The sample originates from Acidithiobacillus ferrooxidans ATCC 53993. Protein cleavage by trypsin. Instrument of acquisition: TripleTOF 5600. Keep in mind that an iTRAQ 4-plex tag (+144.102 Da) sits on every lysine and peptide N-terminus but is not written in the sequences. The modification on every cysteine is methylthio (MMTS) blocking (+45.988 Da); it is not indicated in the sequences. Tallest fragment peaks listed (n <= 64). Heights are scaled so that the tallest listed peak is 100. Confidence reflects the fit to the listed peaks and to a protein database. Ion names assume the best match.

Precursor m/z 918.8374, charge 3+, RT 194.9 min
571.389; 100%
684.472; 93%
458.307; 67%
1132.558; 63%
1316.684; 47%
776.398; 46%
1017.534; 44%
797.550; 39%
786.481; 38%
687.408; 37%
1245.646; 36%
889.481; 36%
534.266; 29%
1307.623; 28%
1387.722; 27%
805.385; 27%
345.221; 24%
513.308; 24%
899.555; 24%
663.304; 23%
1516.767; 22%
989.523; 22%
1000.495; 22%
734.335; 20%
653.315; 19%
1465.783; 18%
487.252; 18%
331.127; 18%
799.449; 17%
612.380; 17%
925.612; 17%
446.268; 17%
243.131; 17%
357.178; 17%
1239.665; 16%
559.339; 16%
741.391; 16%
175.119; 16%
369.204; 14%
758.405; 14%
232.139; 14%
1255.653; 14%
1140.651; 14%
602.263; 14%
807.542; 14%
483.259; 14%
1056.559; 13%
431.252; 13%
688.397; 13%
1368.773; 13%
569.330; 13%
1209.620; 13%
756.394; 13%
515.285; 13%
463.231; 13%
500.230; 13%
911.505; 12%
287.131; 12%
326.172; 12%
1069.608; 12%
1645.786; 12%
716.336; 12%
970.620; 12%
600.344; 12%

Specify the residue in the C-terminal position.
Arginine, symbol R.

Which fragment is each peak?
y1 (175.12), b1 (232.14), y3 (345.22), b3 (446.27), y5 (513.31), y6 (612.38), b5 (687.41), b6 (786.48), b7 (899.56), b8 (970.62), y10 (1069.61), y11 (1140.65), y12 (1255.65), y13 (1368.77), y14 (1465.78)

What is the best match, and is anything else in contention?
STLLQVLAGLCPLDAGTLWVAPGIR - 99%